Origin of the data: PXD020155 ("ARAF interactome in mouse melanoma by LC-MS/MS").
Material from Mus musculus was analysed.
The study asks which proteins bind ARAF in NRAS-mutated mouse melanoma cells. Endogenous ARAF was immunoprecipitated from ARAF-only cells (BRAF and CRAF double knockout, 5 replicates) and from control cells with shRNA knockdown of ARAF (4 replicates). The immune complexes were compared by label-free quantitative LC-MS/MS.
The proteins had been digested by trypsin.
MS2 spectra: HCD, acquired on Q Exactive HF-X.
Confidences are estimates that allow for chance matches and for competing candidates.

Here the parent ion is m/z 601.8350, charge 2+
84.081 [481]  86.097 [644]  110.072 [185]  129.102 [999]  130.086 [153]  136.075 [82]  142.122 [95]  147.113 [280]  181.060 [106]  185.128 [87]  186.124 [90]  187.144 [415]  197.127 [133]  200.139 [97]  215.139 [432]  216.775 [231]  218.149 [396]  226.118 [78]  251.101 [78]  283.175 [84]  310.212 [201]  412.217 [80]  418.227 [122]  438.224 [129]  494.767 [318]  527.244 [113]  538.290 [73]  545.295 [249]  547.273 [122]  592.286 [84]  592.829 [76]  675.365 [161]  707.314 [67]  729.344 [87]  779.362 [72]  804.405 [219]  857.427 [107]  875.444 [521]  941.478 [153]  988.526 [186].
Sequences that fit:
- LTIAEKEAEAK	confident
Modifications: none; Theoretical neutral mass: 1201.6554 Da; Precursor error: +0.0 ppm; Share of listed intensity explained: 79%; Cleavages seen: 9 of 10; From protein: Bifunctional glutamate/proline--tRNA ligase (Eprs1, Q8CGC7); Order not shown by the fragments: A8-E9
Assigned peaks: {"y(1)": 147.113, "y(2)": 218.149, "y(4)": 418.227, "y(5)": 547.273, "y(6)": 675.365, "y(7)": 804.405, "y(8)": 875.444, "y(8)^2": 438.224, "y(9)": 988.526, "y(9)^2": 494.767, "y(10)^2": 545.295, "b(2)": 215.139, "y(1)-18": 129.102, "y(1)-17": 130.086, "y(2)-18": 200.139, "y(8)-18": 857.427, "b(2)-18": 197.127, "b(3)-18": 310.212, "a(2)": 187.144, "p-18^2": 592.829, "internal IA": 185.128, "Imm-K-17": 84.081, "Imm-L/I": 86.097}